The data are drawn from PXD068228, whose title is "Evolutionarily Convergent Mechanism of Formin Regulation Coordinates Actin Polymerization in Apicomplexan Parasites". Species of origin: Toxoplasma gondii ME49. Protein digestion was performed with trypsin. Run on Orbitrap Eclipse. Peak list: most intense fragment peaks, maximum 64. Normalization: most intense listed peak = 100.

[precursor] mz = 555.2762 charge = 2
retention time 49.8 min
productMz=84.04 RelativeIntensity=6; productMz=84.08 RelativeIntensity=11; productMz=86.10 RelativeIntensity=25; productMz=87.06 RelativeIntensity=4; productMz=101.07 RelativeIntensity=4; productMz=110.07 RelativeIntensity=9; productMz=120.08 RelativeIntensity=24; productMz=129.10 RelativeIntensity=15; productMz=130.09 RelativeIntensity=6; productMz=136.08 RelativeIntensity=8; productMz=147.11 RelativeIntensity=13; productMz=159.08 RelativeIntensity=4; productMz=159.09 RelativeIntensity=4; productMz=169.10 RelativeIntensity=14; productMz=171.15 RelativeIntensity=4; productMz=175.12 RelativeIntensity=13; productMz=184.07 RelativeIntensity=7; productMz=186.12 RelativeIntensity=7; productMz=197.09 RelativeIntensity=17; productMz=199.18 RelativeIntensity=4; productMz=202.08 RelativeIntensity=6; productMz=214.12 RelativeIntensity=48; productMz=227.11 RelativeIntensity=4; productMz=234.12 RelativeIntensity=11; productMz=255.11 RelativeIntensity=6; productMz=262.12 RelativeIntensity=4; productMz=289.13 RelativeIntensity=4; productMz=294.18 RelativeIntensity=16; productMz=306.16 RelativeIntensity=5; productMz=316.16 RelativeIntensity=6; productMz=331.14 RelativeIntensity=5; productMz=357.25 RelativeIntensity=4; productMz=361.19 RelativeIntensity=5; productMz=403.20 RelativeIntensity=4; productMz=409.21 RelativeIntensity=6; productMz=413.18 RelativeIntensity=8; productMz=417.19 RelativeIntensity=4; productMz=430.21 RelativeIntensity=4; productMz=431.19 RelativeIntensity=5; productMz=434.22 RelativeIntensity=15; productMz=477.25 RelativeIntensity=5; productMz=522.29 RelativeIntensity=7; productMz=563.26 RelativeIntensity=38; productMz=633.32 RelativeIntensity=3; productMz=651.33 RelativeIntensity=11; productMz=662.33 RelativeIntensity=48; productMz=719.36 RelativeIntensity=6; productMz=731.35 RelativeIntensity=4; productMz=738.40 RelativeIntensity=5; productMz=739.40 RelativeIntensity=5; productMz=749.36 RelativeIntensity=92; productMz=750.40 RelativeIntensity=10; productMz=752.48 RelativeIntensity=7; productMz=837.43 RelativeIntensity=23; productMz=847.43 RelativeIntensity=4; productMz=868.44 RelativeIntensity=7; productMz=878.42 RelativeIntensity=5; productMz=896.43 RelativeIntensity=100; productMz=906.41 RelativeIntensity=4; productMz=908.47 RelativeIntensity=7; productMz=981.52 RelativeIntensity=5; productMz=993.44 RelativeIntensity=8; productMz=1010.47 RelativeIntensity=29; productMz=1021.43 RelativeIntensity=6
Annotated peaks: y1+ 175.12, y2+ 306.16, y3+ 434.22, y4+ 563.26, y5+ 662.33, y6+ 749.36, y7+ 896.43, y8+ 1010.47, b2+ 214.12, b3+ 361.19, y2-NH3+ 289.13, y3-NH3+ 417.19, y6-H2O+ 731.35, y7-H2O+ 878.42, y8-NH3+ 993.44, b2-NH3+ 197.09, b4-H2O+ 430.21, b4-NH3+ 431.19, a2+ 186.12, internal NF-CO 234.12, internal NF 262.12, imm E-H2O 84.04, imm N 87.06, imm Q 101.07, imm F 120.08
Proposed peptide: VNFSVEQMR
Match confidence: 99%
Mods: none
Elemental formula: C47H76N14O15S
Precursor mass error: +3.9 ppm
Bond coverage: 8 of 8
Protein: Translation elongation factor 2 family protein, putative (TGME49_205470, S8F5K7)
Protein positions: 122-130
Taxon: Toxoplasma gondii
Measured neutral mass: 1108.538 Da
Stretches of unproven order: none